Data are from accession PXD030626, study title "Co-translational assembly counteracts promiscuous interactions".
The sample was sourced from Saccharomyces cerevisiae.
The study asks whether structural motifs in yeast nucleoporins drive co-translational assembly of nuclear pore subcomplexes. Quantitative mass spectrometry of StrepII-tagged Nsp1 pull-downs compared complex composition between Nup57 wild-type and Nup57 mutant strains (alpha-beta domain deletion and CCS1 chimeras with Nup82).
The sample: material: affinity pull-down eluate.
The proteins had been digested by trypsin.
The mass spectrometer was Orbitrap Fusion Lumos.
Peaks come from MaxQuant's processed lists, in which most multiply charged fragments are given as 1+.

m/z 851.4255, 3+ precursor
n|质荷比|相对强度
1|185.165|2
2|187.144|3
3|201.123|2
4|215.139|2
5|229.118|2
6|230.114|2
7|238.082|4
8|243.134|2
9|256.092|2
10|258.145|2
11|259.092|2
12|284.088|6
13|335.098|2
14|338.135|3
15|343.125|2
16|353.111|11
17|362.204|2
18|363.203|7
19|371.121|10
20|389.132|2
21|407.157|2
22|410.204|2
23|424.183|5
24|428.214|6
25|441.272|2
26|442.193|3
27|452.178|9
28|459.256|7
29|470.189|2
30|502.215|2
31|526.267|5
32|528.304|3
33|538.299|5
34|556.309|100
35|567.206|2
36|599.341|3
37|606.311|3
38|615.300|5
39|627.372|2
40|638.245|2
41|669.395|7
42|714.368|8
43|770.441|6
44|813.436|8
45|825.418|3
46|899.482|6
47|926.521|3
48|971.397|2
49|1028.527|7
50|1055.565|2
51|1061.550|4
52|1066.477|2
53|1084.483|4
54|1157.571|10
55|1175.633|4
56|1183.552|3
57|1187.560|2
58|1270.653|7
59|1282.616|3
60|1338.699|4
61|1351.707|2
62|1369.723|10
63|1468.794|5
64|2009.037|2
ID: D(-h2o)GESVDASDLLVVLEEETLPPSQK
Probability: 0.60
Other possibilities: DGE(-h2o)SVDASDLLVVLEEETLPPSQK (0.20); DGES(-h2o)VDASDLLVVLEEETLPPSQK (0.05)
The doubt is over which residue is modified.
Observed mass: 2551.255 Da
Fragment annotation for the first candidate: y5 (556.309); b4-H2O (353.111); b4 (371.121); y10 (1157.571); y12 (1369.723); b5-H2O (452.178); y4 (459.256); y11 (1270.653); y9 (1028.527); y6 (669.395); b3 (284.088); y8 (899.482); y7 (770.441); y5-H2O (538.299); y13 (1468.794); b11 (1084.483); b13 (1282.616); TL-CO internal (187.144); b12 (1183.552); a5 (442.193); DL-CO internal (201.123); y12-H2O (1351.707); b6-H2O (567.206); DL internal (229.118); PPSQ internal (410.204); EE internal (259.092); b10 (971.397); a3 (256.092); b11-H2O (1066.477); y3 (362.204); b5 (470.189); DLLV internal (441.272); b7-H2O (638.245); LE internal (243.134); a4 (343.125); TL internal (215.139); DASD internal (389.132); y2-NH3 (258.145)